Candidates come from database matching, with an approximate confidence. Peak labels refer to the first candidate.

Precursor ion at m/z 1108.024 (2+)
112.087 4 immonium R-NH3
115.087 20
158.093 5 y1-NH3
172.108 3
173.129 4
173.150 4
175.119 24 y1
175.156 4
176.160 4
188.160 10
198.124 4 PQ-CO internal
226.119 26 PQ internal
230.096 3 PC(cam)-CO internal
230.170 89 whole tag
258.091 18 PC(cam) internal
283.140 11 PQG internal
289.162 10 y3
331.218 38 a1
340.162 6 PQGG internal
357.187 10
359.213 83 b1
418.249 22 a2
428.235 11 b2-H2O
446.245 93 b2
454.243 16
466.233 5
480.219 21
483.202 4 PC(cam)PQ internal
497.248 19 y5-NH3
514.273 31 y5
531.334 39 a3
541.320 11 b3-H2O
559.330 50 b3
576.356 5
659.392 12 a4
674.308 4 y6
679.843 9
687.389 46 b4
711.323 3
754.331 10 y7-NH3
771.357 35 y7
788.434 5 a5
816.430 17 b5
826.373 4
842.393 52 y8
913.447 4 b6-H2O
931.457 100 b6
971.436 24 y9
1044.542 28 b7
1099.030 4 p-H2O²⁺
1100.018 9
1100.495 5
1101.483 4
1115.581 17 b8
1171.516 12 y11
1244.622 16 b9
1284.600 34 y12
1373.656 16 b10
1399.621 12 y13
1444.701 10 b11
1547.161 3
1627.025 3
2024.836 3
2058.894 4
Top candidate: (tmt)-ESIQEDLAEEAPC(cam)PQGGR
Est. probability: 90%
Competing matches: nothing close
Molecular formula: C88[13C]4H148N25[15N]O35S | Share of listed intensity explained: 87% | Bond coverage: 15 of 17 | Protein match: Phosphatidylinositol 3,4,5-trisphosphate 5-phosphatase 2 (Inppl1, Q6P549)

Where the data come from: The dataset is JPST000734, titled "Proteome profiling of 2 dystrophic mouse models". Organism: Mus musculus. Digested with trypsin. Mass spectrometer Q Exactive, fragmentation HCD.